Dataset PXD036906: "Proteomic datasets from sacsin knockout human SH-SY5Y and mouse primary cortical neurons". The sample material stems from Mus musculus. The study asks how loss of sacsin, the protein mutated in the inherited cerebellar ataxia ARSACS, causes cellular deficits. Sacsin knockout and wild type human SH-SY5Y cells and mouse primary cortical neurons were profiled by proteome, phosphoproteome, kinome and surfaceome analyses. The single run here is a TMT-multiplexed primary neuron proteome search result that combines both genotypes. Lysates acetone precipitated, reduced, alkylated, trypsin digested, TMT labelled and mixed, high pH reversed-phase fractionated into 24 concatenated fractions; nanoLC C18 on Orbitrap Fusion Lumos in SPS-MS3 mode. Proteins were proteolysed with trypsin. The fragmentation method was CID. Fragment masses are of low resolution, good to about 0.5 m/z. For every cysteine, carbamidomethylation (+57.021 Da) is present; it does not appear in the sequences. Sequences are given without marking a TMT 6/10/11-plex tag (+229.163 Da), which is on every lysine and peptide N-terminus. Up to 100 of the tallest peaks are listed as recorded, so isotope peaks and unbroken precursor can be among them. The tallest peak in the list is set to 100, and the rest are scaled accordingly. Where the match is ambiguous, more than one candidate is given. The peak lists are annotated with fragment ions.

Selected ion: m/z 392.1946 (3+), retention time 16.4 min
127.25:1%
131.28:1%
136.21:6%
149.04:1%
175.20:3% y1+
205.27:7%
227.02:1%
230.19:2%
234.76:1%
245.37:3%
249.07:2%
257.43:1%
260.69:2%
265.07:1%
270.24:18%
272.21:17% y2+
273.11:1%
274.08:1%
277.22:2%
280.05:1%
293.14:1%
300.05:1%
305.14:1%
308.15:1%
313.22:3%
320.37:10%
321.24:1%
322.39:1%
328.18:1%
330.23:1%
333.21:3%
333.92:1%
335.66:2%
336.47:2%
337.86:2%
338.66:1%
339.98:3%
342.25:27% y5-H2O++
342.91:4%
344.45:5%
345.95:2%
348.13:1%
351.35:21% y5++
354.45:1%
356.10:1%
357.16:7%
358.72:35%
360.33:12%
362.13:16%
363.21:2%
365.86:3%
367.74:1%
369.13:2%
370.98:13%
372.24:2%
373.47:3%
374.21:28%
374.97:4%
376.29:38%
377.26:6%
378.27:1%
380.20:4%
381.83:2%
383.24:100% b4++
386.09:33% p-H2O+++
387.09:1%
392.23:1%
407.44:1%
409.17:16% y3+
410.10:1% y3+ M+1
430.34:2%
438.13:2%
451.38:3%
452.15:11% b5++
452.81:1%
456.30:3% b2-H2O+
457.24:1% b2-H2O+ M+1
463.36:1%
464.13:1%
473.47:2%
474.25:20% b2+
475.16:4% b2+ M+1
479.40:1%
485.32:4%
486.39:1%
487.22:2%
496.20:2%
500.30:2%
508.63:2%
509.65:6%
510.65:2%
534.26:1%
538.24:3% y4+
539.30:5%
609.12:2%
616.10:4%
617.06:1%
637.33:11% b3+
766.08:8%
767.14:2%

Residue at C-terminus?
Arginine, written R.

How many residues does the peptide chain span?
A total of 7 residues.

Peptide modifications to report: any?
No modifications to list.

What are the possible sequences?
EDYEHPR - near certain